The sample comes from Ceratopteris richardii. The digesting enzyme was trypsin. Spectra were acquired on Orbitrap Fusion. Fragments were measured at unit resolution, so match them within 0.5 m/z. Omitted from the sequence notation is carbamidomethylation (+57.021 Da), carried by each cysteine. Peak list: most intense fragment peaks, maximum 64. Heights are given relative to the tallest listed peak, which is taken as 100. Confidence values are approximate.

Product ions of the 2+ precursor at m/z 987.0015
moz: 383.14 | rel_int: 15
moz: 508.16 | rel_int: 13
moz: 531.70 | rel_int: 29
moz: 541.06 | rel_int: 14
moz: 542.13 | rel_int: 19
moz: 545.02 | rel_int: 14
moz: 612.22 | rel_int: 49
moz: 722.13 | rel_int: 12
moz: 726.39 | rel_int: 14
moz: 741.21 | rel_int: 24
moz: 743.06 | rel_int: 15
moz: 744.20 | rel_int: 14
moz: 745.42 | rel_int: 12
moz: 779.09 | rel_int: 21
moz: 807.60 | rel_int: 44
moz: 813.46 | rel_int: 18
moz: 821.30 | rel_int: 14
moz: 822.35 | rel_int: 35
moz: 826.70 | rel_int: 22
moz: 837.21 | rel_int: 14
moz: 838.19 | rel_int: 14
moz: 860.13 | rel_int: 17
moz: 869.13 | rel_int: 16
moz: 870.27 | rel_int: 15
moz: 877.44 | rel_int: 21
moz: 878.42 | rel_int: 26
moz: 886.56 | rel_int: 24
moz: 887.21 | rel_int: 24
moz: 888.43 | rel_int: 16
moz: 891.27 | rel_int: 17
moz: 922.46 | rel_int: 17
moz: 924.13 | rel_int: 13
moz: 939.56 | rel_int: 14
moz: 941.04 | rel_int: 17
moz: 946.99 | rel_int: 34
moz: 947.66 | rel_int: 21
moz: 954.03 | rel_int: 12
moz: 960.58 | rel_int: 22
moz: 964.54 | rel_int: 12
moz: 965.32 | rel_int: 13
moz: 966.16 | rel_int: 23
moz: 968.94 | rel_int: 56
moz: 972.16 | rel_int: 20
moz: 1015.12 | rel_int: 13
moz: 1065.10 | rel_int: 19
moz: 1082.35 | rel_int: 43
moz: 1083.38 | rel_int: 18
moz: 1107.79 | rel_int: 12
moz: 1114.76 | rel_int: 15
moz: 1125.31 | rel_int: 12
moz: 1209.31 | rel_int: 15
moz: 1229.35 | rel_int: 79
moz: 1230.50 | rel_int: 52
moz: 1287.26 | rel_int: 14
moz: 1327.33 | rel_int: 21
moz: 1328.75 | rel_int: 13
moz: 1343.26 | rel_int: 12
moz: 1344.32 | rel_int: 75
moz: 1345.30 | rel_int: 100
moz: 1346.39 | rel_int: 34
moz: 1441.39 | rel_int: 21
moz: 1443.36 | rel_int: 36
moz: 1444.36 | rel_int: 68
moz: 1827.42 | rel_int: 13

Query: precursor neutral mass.
1971.988 Da [(m/z − 1.00728) × 2].

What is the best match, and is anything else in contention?
TVESLVDFVNQEAGTHVK - 99%

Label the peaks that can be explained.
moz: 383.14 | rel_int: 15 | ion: y3
moz: 508.16 | rel_int: 13 | ion: ?
moz: 531.70 | rel_int: 29 | ion: ?
moz: 541.06 | rel_int: 14 | ion: y5
moz: 542.13 | rel_int: 19 | ion: ?
moz: 545.02 | rel_int: 14 | ion: ?
moz: 612.22 | rel_int: 49 | ion: y6
moz: 722.13 | rel_int: 12 | ion: y13 2+
moz: 726.39 | rel_int: 14 | ion: ?
moz: 741.21 | rel_int: 24 | ion: y7
moz: 743.06 | rel_int: 15 | ion: ?
moz: 744.20 | rel_int: 14 | ion: ?
moz: 745.42 | rel_int: 12 | ion: ?
moz: 779.09 | rel_int: 21 | ion: ?
moz: 807.60 | rel_int: 44 | ion: ?
moz: 813.46 | rel_int: 18 | ion: ?
moz: 821.30 | rel_int: 14 | ion: ?
moz: 822.35 | rel_int: 35 | ion: y15 2+
moz: 826.70 | rel_int: 22 | ion: ?
moz: 837.21 | rel_int: 14 | ion: ?
moz: 838.19 | rel_int: 14 | ion: ?
moz: 860.13 | rel_int: 17 | ion: ?
moz: 869.13 | rel_int: 16 | ion: y8
moz: 870.27 | rel_int: 15 | ion: ?
moz: 877.44 | rel_int: 21 | ion: ?
moz: 878.42 | rel_int: 26 | ion: ?
moz: 886.56 | rel_int: 24 | ion: ?
moz: 887.21 | rel_int: 24 | ion: ?
moz: 888.43 | rel_int: 16 | ion: ?
moz: 891.27 | rel_int: 17 | ion: b8
moz: 922.46 | rel_int: 17 | ion: ?
moz: 924.13 | rel_int: 13 | ion: ?
moz: 939.56 | rel_int: 14 | ion: ?
moz: 941.04 | rel_int: 17 | ion: ?
moz: 946.99 | rel_int: 34 | ion: ?
moz: 947.66 | rel_int: 21 | ion: ?
moz: 954.03 | rel_int: 12 | ion: ?
moz: 960.58 | rel_int: 22 | ion: ?
moz: 964.54 | rel_int: 12 | ion: ?
moz: 965.32 | rel_int: 13 | ion: y9-H2O
moz: 966.16 | rel_int: 23 | ion: y9-NH3
moz: 968.94 | rel_int: 56 | ion: ?
moz: 972.16 | rel_int: 20 | ion: b9-H2O
moz: 1015.12 | rel_int: 13 | ion: ?
moz: 1065.10 | rel_int: 19 | ion: ?
moz: 1082.35 | rel_int: 43 | ion: y10
moz: 1083.38 | rel_int: 18 | ion: y10 iso1
moz: 1107.79 | rel_int: 12 | ion: ?
moz: 1114.76 | rel_int: 15 | ion: ?
moz: 1125.31 | rel_int: 12 | ion: ?
moz: 1209.31 | rel_int: 15 | ion: ?
moz: 1229.35 | rel_int: 79 | ion: y11
moz: 1230.50 | rel_int: 52 | ion: y11 iso1
moz: 1287.26 | rel_int: 14 | ion: ?
moz: 1327.33 | rel_int: 21 | ion: y12-NH3
moz: 1328.75 | rel_int: 13 | ion: ?
moz: 1343.26 | rel_int: 12 | ion: ?
moz: 1344.32 | rel_int: 75 | ion: y12
moz: 1345.30 | rel_int: 100 | ion: ?
moz: 1346.39 | rel_int: 34 | ion: ?
moz: 1441.39 | rel_int: 21 | ion: ?
moz: 1443.36 | rel_int: 36 | ion: y13
moz: 1444.36 | rel_int: 68 | ion: ?
moz: 1827.42 | rel_int: 13 | ion: ?

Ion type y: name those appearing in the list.
y3, y5, y6, y7, y8, y10, y11, y12, y13 and y15.

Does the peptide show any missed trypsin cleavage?
Zero.

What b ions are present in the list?
b8.

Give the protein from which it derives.
protein disulfide-isomerase (KP509_12G069100, A0A8T2TLX0), residues 119 to 136.